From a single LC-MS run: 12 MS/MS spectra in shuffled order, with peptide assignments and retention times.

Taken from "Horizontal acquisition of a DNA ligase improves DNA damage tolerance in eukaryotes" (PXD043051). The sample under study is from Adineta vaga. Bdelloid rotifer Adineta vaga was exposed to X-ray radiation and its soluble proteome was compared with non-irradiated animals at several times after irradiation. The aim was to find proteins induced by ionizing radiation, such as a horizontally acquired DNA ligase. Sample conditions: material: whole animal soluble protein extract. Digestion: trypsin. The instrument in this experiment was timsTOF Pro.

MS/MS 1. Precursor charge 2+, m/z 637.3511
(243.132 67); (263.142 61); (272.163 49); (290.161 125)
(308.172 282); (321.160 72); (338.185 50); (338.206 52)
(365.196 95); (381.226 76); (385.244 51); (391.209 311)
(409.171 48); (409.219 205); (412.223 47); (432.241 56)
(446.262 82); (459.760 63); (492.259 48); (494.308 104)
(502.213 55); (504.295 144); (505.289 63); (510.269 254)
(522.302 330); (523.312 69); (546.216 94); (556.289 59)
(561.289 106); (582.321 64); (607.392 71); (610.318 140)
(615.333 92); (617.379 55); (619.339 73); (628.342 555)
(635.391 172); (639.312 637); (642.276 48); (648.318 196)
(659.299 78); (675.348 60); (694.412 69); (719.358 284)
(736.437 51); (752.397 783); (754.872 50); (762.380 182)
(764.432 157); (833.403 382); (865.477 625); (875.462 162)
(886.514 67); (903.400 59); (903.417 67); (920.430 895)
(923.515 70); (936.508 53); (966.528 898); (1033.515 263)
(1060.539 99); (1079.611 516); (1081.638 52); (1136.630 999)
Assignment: HGLTLIETAYR 99%
Fragment annotation:
internal GLT 272.163
b3-18 290.161
b3 308.172
y2-17 321.160
y2 338.185
a4 381.226
internal GLTL 385.244
b4-18 391.209
b4 409.219
b9-18^2 459.760
y4-18 492.259
a5 494.308
b5-18 504.295
y4 510.269
b5 522.302
a6 607.392
b6-18 617.379
parent-18^2 628.342
b6 635.391
y5 639.312
a7 736.437
y6 752.397
b7 764.432
b8 865.477
b9 936.508
y8 966.528
y9 1079.611
y10 1136.630
Recorded at 40.5 min

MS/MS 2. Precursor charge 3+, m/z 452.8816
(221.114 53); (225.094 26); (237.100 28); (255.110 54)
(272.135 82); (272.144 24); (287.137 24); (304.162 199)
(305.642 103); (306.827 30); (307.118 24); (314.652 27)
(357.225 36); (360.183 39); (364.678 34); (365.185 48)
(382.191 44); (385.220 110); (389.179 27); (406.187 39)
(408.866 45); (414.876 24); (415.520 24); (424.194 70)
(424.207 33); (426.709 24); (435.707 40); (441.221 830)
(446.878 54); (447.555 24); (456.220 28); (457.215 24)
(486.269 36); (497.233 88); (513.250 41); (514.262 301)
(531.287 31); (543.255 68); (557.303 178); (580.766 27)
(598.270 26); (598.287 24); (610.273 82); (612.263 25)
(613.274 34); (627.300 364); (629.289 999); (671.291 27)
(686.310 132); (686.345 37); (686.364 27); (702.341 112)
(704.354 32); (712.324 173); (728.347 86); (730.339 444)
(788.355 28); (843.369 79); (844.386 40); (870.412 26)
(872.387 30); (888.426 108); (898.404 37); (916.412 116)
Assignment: DRLEDTWHER 99%
Fragment annotation:
y3^2 221.114
b2-17 255.110
b2 272.135
y2-17 287.137
y2 304.162
y4-17^2 305.642
a3 357.225
y5^2 364.678
b3 385.220
y3-17 424.194
y3 441.221
parent-18^3 446.878
a4 486.269
b4-17 497.233
b4 514.262
y8^2 543.255
y4-17 610.273
b5-17 612.263
y4 627.300
b5 629.289
a6 702.341
b6-18 712.324
y5 728.347
b6 730.339
y6 843.369
a7 888.426
b7-18 898.404
b7 916.412
Recorded at 21.7 min

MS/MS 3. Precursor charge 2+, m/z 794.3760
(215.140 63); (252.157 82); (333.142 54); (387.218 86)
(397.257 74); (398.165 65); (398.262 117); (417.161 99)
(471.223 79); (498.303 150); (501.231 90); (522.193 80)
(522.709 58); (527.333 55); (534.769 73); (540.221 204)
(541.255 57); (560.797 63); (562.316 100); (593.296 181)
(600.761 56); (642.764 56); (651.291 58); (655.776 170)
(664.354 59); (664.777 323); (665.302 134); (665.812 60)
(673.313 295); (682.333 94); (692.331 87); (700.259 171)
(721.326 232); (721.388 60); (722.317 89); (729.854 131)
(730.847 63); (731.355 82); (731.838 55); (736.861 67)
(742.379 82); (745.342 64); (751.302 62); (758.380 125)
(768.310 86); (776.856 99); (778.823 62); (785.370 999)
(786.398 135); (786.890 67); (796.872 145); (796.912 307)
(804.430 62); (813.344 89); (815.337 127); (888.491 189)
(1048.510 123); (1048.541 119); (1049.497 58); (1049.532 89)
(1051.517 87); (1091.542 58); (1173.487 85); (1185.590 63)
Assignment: ELC(cam)HC(cam)LNYTHLK 99%
Fragment annotation:
a2 215.140
y3 397.257
b6-18^2 398.165
y4 498.303
b4 540.221
y9^2 593.296
b10-18^2 655.776
b10^2 664.777
y10^2 673.313
b5 700.259
b11^2 721.326
y11^2 729.854
y6-17 758.380
parent-18^2 785.370
b6 813.344
y7 888.491
y8 1048.510
b9-18 1173.487
y9 1185.590
Recorded at 26.8 min

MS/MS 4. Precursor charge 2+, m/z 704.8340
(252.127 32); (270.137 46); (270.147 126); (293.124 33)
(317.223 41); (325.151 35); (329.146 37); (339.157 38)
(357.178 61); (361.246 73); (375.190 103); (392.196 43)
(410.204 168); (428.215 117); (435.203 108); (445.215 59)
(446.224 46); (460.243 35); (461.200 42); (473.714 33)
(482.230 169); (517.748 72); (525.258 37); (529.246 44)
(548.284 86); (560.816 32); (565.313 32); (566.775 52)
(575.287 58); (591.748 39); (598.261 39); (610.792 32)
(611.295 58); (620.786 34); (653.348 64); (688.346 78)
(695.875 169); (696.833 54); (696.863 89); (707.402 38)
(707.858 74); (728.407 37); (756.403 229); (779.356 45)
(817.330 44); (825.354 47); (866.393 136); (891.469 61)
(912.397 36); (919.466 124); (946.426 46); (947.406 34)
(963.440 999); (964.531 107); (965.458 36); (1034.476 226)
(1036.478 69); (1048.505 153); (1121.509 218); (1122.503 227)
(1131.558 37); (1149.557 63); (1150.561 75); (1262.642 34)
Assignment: STVSAPSC(cam)ALC(cam)QK 99%
Fragment annotation:
b3-18 270.147
b4-18 357.178
b4 375.190
b5-18 428.215
y3 435.203
b5 446.224
y8-17^2 473.714
y8^2 482.230
y9^2 517.748
internal PSC(cam)AL 529.246
y4 548.284
y11^2 610.792
y6 779.356
y7 866.393
y8 963.440
y9 1034.476
y10 1121.509
y10 13C 1122.503
Recorded at 25.8 min

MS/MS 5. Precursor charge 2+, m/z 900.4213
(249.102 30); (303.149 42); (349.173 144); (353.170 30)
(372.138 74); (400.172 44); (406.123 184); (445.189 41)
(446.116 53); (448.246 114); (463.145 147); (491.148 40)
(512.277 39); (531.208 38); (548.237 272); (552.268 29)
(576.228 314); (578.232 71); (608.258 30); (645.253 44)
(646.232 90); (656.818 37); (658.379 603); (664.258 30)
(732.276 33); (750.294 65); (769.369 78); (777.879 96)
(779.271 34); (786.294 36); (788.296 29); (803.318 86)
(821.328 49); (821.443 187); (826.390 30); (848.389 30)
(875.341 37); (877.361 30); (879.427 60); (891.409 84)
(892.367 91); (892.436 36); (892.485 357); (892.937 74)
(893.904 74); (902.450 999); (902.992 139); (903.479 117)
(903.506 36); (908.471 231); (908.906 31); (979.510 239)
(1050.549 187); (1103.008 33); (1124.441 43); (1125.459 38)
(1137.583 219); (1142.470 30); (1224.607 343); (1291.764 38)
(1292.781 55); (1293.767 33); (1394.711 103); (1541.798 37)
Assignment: NMC(cam)GISSAASYPIVSDK 99%
Fragment annotation:
y3 349.173
b3 406.123
b4-17 446.116
y4 448.246
b4 463.145
internal PIVSD 512.277
a5 548.237
b5 576.228
b6-18 645.253
b6-17 646.232
y6 658.379
b7-18 732.276
b7 750.294
y15-17^2 769.369
y15^2 777.879
b8-18 803.318
b8 821.328
y7 821.443
b9-17 875.341
parent-18^2 891.409
b9 892.367
y8 908.471
y9 979.510
y10 1050.549
y11 1137.583
b11 1142.470
y12 1224.607
y14 1394.711
Recorded at 51.4 min

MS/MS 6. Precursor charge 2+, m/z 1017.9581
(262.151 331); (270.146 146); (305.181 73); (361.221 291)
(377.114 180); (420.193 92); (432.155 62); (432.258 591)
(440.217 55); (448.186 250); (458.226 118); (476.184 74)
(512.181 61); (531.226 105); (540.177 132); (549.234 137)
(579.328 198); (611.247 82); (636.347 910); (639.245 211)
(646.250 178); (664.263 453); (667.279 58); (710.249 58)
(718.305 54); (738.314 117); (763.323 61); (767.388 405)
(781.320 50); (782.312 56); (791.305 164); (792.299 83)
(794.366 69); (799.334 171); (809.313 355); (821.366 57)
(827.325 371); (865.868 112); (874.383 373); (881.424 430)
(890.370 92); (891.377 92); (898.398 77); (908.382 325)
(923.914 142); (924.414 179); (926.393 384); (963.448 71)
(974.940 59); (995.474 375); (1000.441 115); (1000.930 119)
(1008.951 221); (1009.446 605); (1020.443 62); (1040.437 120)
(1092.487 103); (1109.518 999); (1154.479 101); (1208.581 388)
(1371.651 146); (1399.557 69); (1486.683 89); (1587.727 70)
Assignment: STVC(cam)TDYVNNNMGFAVSR 99%
Fragment annotation:
y2 262.151
b3-18 270.146
y3 361.221
internal C(cam)TD 377.114
a4 420.193
y4 432.258
b4 448.186
internal VC(cam)TD 476.184
b5-18 531.226
internal C(cam)TDY 540.177
b5 549.234
y5 579.328
y6 636.347
b6-18 646.250
b6 664.263
y7 767.388
y14^2 794.366
a7 799.334
b7-18 809.313
b7 827.325
y15-17^2 865.868
y15^2 874.383
y8 881.424
a8 898.398
b8-18 908.382
y16^2 923.914
y16^2 13C 924.414
b8 926.393
y9 995.474
parent-18^2 1008.951
parent-17^2 1009.446
b9 1040.437
y10-17 1092.487
y10 1109.518
b10 1154.479
y11 1208.581
y12 1371.651
b12 1399.557
y13 1486.683
y14 1587.727
Recorded at 54.8 min

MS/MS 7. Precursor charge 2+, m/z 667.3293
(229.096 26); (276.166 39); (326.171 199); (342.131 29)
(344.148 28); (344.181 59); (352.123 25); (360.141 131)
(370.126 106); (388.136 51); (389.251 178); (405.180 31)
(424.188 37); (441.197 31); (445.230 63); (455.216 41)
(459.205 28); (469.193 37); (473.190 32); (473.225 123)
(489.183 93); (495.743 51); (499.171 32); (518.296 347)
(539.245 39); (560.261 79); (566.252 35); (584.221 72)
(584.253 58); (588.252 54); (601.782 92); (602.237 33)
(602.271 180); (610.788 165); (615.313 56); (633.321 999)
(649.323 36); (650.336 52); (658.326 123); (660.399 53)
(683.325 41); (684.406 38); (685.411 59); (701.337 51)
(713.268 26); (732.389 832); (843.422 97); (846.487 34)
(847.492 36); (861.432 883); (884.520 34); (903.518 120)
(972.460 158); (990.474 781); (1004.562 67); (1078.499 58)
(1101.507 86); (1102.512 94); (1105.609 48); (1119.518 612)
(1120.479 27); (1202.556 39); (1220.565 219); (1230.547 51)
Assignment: LTEEEVDELTR 99%
Fragment annotation:
y2 276.166
b3-18 326.171
internal TEE-18 342.131
internal EVD 344.148
b3 344.181
internal TEE 360.141
internal EEE-18 370.126
internal EEE 388.136
y3 389.251
a4 445.230
b4-18 455.216
internal EEVD 473.190
b4 473.225
internal TEEE 489.183
y8^2 495.743
y4 518.296
y9^2 560.261
b5-18 584.253
y10-18^2 601.782
b5 602.271
y10^2 610.788
y5-18 615.313
y5 633.321
parent-18^2 658.326
b6-18 683.325
b6 701.337
y6 732.389
y7-18 843.422
y7 861.432
y8-18 972.460
y8 990.474
y9-18 1101.507
y9-18 13C 1102.512
y9 1119.518
y10-18 1202.556
y10 1220.565
Recorded at 43.7 min

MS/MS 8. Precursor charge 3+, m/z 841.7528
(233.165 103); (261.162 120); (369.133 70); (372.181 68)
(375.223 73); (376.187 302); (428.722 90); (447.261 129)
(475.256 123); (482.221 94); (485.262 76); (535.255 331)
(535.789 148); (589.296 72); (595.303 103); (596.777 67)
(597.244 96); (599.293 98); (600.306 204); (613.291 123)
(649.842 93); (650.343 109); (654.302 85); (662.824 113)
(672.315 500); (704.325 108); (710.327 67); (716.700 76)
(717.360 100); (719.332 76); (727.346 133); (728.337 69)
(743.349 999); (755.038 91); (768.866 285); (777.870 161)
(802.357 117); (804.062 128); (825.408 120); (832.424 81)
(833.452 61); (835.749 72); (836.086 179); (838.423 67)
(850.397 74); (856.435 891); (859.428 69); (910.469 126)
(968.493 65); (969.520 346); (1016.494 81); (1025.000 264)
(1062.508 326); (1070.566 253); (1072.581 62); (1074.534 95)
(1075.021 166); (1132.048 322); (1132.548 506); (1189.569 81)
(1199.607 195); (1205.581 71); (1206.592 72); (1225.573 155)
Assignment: LFDVNDKTEYVETIIAHC(cam)IDK 99%
Fragment annotation:
a2 233.165
b2 261.162
internal AHC(cam) 369.133
y6^2 372.181
y3 375.223
b3 376.187
y7^2 428.722
a4 447.261
b4 475.256
internal IAHC(cam) 482.221
y8^2 485.262
y4 535.255
y9^2 535.789
b5 589.296
y10^2 600.306
b10^2 613.291
y11^2 649.842
y11^2 13C 650.343
y5-18 654.302
b11^2 662.824
y5 672.315
b6 704.325
b12^2 727.346
y6 743.349
y19^3 755.038
b13-18^2 768.866
b13^2 777.870
y20^3 804.062
b14-18^2 825.408
b7 832.424
parent-18^3 835.749
parent-17^3 836.086
y7-18 838.423
y7 856.435
y15^2 910.469
y8 969.520
y17-17^2 1016.494
y17^2 1025.000
b9 1062.508
y9 1070.566
y18^2 1074.534
b18^2 1075.021
y19^2 1132.048
y19^2 13C 1132.548
y10 1199.607
y20^2 1205.581
b10 1225.573
Recorded at 79.8 min

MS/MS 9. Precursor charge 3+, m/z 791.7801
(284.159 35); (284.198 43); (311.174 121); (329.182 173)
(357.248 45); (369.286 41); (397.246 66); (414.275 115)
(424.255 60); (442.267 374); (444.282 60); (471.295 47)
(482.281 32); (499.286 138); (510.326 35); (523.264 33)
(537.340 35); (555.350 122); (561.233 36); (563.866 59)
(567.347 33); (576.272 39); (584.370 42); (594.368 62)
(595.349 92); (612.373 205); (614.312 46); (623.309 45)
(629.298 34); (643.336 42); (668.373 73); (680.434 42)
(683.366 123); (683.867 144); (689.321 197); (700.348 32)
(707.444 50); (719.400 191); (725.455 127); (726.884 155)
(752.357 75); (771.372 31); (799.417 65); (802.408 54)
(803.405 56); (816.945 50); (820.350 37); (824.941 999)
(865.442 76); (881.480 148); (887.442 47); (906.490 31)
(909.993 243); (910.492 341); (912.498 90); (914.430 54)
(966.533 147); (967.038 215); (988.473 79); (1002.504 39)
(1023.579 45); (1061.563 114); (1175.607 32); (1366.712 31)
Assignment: LSQILGIPVSPEQVIMSHSPLK 99%
Fragment annotation:
internal PVS 284.159
internal ILG 284.198
b3-18 311.174
b3 329.182
y3 357.248
internal IPVS 397.246
a4 414.275
b4-18 424.255
b4 442.267
y4 444.282
b5-18 537.340
b5 555.350
b6-18 594.368
b6-17 595.349
b6 612.373
y6 668.373
y12^2 683.366
y12^2 13C 683.867
b7-18 707.444
b7 725.455
y13^2 726.884
y7 799.417
y15^2 824.941
y16^2 881.480
y17^2 909.993
y17^2 13C 910.492
y8 912.498
y18^2 966.533
y18^2 13C 967.038
Recorded at 86.0 min

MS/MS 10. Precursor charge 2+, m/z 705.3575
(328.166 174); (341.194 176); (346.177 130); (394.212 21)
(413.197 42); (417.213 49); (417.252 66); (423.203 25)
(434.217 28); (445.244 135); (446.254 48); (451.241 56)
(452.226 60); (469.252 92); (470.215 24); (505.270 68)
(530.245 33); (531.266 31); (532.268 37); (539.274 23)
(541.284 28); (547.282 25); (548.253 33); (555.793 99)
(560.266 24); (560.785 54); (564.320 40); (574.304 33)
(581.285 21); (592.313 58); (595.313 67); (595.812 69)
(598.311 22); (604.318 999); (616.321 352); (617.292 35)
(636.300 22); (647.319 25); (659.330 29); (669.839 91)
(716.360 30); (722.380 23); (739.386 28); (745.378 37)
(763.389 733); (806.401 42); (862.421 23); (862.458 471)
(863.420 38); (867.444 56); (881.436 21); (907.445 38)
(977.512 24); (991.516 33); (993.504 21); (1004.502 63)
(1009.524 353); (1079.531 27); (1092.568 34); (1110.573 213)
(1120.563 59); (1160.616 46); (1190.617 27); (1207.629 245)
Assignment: AMPTFVFFQHGK 99%
Fragment annotation:
internal PTF-18 328.166
y3 341.194
internal PTF 346.177
internal FVF 394.212
internal FQH 413.197
internal FFQ 423.203
internal PTFV 445.244
y4-18 451.241
y4-17 452.226
y4 469.252
internal FQHG 470.215
y8^2 505.270
b5-18 530.245
internal FVFF 541.284
y9-17^2 547.282
b5 548.253
y9^2 555.793
internal FFQH 560.266
internal PTFVF 592.313
y10-18^2 595.313
y10-18^2 13C 595.812
y10^2 604.318
y5 616.321
b6 647.319
y11^2 669.839
internal PTFVFF 739.386
y6 763.389
y7 862.458
y8 1009.524
y9-18 1092.568
y9 1110.573
y10 1207.629
Recorded at 59.1 min

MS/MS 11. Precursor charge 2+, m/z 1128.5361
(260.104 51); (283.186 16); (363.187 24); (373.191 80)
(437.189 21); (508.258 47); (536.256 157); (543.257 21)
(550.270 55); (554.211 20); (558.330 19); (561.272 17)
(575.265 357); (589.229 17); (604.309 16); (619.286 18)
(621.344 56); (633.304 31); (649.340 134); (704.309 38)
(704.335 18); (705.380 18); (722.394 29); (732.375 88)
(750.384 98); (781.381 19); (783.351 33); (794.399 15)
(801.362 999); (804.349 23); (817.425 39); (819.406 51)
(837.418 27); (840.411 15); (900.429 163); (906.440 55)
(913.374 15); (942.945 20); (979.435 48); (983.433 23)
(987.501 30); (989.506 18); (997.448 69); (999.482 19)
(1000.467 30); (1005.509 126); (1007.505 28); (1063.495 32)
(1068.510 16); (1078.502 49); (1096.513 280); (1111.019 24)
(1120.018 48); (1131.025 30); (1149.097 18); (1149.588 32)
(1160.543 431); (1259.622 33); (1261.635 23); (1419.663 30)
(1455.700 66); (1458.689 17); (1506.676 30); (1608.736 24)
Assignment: VC(cam)LYLTSC(cam)VPYVPEPDDTK 99%
Fragment annotation:
b2 260.104
y3 363.187
b3 373.191
internal C(cam)LY 437.189
a4 508.258
b4 536.256
internal C(cam)LYL 550.270
internal PEPDD 554.211
y5 575.265
a5 621.344
b5 649.340
y6 704.309
a6 722.394
b6-18 732.375
b6 750.384
y7-18 783.351
y7 801.362
b7-18 819.406
b7 837.418
y8 900.429
b8-18 979.435
b8 997.448
y9 1063.495
b9-18 1078.502
b9 1096.513
parent-17^2 1120.018
y10 1160.543
y11 1259.622
b12 1455.700
y13 1506.676
Recorded at 76.5 min

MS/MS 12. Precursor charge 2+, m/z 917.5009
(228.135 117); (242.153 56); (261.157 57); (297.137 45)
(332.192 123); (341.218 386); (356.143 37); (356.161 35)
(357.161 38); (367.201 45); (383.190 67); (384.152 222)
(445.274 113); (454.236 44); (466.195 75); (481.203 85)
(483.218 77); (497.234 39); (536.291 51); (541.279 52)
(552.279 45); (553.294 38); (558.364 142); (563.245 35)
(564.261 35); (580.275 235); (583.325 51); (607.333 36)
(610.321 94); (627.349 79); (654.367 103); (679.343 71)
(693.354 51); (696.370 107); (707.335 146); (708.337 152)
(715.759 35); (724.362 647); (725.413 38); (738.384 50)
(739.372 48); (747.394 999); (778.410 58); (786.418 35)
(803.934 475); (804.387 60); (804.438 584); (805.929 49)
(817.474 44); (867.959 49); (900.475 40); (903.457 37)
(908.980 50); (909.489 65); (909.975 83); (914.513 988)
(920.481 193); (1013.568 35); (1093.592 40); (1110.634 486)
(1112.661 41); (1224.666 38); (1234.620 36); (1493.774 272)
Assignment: VQLPDGNPVPC(cam)VLLANK 99%
Fragment annotation:
b2 228.135
y2 261.157
y3 332.192
b3 341.218
internal VPC(cam) 357.161
internal LPDG 383.190
internal PDGN 384.152
y4 445.274
internal PDGNP 481.203
b5 553.294
y5 558.364
internal PDGNPV 580.275
internal PC(cam)VLL 583.325
b6 610.321
internal PC(cam)VLLA 654.367
a7 696.370
b7-17 707.335
b7 724.362
y14-18^2 738.384
y14^2 747.394
y15^2 803.934
b8-17 804.387
y15^2 13C 804.438
y7 817.474
y16^2 867.959
b9-17 903.457
parent-17^2 908.980
parent-17^2 13C 909.489
y8 914.513
b9 920.481
y9 1013.568
y10-17 1093.592
y10 1110.634
y11 1224.666
y14 1493.774
Recorded at 71.9 min